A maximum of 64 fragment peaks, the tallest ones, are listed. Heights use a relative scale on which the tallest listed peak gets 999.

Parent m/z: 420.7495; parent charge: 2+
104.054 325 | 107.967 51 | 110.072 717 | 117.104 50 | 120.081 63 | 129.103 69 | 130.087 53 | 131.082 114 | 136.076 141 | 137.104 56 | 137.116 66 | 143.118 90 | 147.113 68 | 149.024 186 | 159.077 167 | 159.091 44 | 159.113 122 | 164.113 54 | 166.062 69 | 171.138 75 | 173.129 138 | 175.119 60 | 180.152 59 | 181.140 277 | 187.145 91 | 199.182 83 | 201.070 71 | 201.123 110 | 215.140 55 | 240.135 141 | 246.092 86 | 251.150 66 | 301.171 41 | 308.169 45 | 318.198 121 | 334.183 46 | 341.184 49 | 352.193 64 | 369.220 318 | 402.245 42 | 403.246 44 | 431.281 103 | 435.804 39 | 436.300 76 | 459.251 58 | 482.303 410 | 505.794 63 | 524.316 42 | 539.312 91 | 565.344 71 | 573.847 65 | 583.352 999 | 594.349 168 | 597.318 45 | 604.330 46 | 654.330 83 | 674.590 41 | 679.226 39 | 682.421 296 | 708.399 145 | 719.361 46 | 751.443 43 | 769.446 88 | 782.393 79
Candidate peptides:
1. ASVTITSR[+6.0201]	99%
Calculated mass: 839.4808 Da | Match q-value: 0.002 | Source protein: Lipoamide acyltransferase component of branched-chain alpha-keto acid dehydrogenase complex, mitochondrial (DBT, P11182) | Taxon: Homo sapiens | Precursor neutral mass: 839.484 Da
Identified fragments: 181.140 [y1]; 369.220 [y3]; 482.303 [y4]; 583.352 [y5]; 682.421 [y6]; 769.446 [y7]; 159.077 [b2]; 164.113 [y1-17]; 352.193 [y3-17]; 565.344 [y5-18]; 751.443 [y7-18]; 240.135 [b3-18]; 341.184 [b4-18]; 131.082 [a2]; 173.129 [internal VT-28]; 187.145 [internal TI-28]; 201.123 [internal VT]; 215.140 [internal TI]

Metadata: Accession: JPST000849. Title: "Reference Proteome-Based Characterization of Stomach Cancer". Sampled organism(s): Homo sapiens. Conditions of this sample: strain: SNU-16; material: cells; health: stomach cancer; fraction: fraction 6. Peptides were produced with trypsin as the protease. Instrument: Q Exactive, HCD.